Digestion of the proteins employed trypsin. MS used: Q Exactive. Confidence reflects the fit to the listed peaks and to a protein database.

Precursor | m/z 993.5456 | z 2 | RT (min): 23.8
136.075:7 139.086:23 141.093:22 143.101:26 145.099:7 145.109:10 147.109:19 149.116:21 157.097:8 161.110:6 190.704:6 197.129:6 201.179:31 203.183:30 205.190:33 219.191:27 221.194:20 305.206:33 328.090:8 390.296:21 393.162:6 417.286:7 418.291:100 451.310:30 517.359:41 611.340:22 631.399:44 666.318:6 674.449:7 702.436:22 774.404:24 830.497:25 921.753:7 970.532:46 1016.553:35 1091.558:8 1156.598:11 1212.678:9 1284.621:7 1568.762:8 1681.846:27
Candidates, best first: {"[iTRAQ8plex]-LVNAQGEPVYC[Carbamidomethyl]K[iTRAQ8plex]": "99%"}
Modified residues: an iTRAQ 8-plex tag on the N-terminus, carbamidomethylation on C11 and an iTRAQ 8-plex tag on K12; Chemical formula: C74[13C]14H144N22[15N]2O25S; Precursor error: -5.0 ppm; Explained intensity: 55%; Backbone bonds with an ion: 9 of 11; Species: Ctenopharyngodon idella; Precursor neutral mass: 1985.077 Da; Order not fixed by the main ion series: G6-E7, P8-V9
Peak annotations: 136.075 -> imm(Y), 305.206 -> intact tag, 390.296 -> a1, 418.291 -> b1, 451.310 -> y1, 517.359 -> b2, 611.340 -> y2, 631.399 -> b3, 702.436 -> b4, 774.404 -> y3, 830.497 -> b5, 970.532 -> y5, 1016.553 -> b7, 1156.598 -> y7, 1212.678 -> b9